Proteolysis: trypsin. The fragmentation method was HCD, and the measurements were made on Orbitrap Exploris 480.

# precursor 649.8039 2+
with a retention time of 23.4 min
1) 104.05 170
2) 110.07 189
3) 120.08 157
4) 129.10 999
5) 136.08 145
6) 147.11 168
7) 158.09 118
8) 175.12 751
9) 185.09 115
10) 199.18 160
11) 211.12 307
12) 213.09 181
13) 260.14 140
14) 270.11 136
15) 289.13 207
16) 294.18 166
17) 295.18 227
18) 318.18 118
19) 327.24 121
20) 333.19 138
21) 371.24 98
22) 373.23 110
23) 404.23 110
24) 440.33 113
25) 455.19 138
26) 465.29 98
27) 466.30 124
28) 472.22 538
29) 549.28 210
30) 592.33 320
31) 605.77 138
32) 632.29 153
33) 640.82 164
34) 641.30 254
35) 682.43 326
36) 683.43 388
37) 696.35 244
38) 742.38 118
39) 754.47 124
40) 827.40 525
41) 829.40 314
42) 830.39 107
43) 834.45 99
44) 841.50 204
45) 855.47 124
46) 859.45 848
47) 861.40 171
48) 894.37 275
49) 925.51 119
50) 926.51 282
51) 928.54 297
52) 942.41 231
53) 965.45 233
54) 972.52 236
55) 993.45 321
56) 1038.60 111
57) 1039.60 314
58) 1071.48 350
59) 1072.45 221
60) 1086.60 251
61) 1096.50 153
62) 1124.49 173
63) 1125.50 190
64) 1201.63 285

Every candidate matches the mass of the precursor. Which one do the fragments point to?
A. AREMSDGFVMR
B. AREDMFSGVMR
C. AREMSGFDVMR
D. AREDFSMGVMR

B
Matched b and y ions per candidate: 6 for A, 10 for B, 7 for C and 8 for D.

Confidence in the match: 0.99
Ion assignments: imm(M) 104.05 | imm(F) 120.08 | y1-NH3 158.09 | y1 175.12 | b2-NH3 211.12 | y2-NH3 289.13 | b4-NH3 455.19 | b4 472.22 | y5 549.28 | y10-NH3²⁺ 605.77 | y6 696.35 | y7 827.40 | b8 894.37 | y8 942.41 | a9 965.45 | b9 993.45 | y9 1071.48 | a10 1096.50 | b10 1124.49 | b10 isotope 1125.50